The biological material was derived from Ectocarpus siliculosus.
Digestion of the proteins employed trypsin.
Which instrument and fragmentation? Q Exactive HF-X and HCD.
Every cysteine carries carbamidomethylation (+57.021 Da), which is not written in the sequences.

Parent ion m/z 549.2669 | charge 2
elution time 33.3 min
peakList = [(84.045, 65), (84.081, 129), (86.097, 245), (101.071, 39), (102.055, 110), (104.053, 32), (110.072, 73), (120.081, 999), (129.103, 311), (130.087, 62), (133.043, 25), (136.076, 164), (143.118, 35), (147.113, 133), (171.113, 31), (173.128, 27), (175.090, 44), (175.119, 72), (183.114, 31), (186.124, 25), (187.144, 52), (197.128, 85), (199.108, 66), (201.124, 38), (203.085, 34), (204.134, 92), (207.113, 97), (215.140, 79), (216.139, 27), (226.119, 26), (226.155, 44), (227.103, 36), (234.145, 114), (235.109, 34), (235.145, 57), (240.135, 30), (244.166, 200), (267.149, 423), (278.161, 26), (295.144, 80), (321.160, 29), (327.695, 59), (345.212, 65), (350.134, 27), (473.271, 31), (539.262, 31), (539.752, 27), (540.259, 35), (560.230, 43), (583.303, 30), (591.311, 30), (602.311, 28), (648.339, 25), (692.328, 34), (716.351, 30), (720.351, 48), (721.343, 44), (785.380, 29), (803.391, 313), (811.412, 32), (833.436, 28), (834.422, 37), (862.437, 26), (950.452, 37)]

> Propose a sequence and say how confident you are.
FFSNEQTPK (99%)

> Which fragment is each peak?
84.05	immonium E-H2O
84.08	immonium K-NH3
101.07	immonium Q
102.06	immonium E
120.08	immonium F
129.10	y1-H2O
130.09	y1-NH3
147.11	y1
171.11	internal TP-CO
199.11	internal TP
207.11	internal FS-CO
226.16	y2-H2O
235.11	internal FS
244.17	y2
267.15	a2
295.14	b2
345.21	y3
473.27	y4
540.26	prec-H2O²⁺
602.31	y5
716.35	y6
785.38	y7-H2O
803.39	y7
950.45	y8

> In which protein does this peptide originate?
Brix domain-containing protein (Esi_0026_0122, D8LJM9), residues 86 to 94.

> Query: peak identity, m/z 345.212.
m/z 345.212 is due to y3, that is, the last 3 residues (TPK), charge 1+.

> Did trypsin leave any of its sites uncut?
Missed cleavages: none.